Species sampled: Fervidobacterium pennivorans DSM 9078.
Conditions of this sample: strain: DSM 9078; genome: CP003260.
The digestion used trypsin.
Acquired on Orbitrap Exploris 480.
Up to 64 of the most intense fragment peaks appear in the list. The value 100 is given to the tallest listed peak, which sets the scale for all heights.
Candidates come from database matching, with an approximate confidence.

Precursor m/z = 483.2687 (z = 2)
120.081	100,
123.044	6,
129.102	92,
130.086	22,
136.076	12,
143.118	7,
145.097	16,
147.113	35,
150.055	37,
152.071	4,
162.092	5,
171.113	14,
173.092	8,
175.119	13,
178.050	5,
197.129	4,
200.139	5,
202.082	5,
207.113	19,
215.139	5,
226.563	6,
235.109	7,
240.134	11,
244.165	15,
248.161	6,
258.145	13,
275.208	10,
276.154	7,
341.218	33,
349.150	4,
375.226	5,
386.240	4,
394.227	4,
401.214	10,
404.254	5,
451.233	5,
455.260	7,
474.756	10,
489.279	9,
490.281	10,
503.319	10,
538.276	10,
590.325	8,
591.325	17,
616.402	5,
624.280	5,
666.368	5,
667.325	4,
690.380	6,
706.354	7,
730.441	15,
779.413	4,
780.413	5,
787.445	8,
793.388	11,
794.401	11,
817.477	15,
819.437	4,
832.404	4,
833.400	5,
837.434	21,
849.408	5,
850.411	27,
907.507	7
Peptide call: KGIEYVEK, probability 99%
Chemical formula: C44H72N10O14
Calculated monoisotopic mass: 964.5229 Da
Matched intensity: 34%
Backbone bonds with an ion: 7 of 7
Source protein: Glycosyltransferase (Ferpe_1942, H9UEP8)
Species: Fervidobacterium pennivorans
Precursor neutral mass: 964.523 Da
Fragment annotation:
mz,ion
129.102,y1-H2O
147.113,y1
130.086,y1-NH3
837.434,y7
591.325,b5
258.145,y2-H2O
136.076,immonium Y
538.276,y4
474.756,parent-NH3^2+
401.214,b7-H2O^2+
276.154,y2
690.380,b6
780.413,y6
375.226,y3
819.437,b7
667.325,y5